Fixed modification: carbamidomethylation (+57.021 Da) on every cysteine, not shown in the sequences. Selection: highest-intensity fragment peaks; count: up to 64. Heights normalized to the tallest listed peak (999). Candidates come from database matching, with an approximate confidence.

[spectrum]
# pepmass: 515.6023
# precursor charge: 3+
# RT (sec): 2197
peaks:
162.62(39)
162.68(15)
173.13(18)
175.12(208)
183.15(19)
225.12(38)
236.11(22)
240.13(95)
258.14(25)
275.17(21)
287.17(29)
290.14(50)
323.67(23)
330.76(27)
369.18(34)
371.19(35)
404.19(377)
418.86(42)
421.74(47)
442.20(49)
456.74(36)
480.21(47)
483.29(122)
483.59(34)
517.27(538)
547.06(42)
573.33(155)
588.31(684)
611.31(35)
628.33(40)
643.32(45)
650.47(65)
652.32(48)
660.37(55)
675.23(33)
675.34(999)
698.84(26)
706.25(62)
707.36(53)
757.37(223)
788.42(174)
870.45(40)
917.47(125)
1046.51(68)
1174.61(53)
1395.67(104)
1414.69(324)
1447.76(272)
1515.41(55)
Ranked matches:
#1 LQEKEELSALNDR (prob. 99%)
Monoisotopic mass: 1543.7842 Da
Bond coverage: 11 of 12
Residues whose order the peaks leave open: L1-Q2
Fragment annotation: y1+ = 175.12; b2-NH3+ = 225.12; internal EK-H2O = 240.13; internal EK = 258.14; y2+ = 290.14; b3+ = 371.19; y3+ = 404.19; y4+ = 517.27; y5+ = 588.31; b5-NH3+ = 611.31; b5+ = 628.33; y11-H2O++ = 643.32; y11++ = 652.32; y6+ = 675.34; y12-H2O++ = 707.36; b6+ = 757.37; y7+ = 788.42; b7+ = 870.45; y8+ = 917.47; y9+ = 1046.51; y10+ = 1174.61; y12-NH3+ = 1414.69

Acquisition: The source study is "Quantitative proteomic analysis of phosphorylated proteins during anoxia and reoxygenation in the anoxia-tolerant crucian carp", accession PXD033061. The analysed material came from Carassius carassius. Cleaved with trypsin. The mass spectrometer was Q Exactive.